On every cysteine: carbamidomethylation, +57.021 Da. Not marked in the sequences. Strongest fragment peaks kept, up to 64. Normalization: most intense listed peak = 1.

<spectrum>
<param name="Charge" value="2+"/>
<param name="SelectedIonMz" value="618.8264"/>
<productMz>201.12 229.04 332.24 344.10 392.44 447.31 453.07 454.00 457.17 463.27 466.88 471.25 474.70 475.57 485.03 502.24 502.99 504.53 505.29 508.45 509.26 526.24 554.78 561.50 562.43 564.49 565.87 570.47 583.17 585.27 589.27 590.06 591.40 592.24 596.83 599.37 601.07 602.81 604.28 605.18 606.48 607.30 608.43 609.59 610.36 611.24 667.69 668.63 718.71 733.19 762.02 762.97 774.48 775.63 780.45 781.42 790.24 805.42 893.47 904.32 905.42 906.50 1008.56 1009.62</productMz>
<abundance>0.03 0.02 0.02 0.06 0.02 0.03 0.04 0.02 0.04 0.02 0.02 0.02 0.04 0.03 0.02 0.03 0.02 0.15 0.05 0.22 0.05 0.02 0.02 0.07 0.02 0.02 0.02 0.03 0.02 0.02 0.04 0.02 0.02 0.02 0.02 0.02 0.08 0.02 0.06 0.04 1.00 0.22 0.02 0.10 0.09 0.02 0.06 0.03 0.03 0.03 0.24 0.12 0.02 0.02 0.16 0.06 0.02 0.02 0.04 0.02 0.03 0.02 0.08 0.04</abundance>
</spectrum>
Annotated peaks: y3 +GKK (332.24); y7 (780.45); y8 +I (893.47); y9 +D (1008.56); b2 +DI (229.04); b3 +D (344.10); b4 +I (457.17); b8 (905.42); y6-H2O (599.37); a2 (201.12); prec-H2O²⁺ (609.59); y7 iso1 (781.42); b8 iso1 (906.50); y9 iso1 (1009.62)
Best hit: DIDIYLGDGKK (confidence 99%)
Molecular formula: C55H89N13O19; Calculated mass: 1235.6398 Da; Source protein: Nudix hydrolase domain-containing protein (KP509_09G087200, A0A8T2U4F5); Protein's organism: Ceratopteris richardii; Residues whose order the peaks leave open: D1-I2, Y5-D8, G9-K11

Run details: The sample was prepared from Ceratopteris richardii. Recorded for this sample: run type: fraction series; material: frond extract; extract: native extract, size exclusion chromatography. The protein sample was treated with trypsin for digestion. The instrument in this experiment was Orbitrap Fusion. Low-resolution MS/MS; allow 0.5 m/z on fragment masses.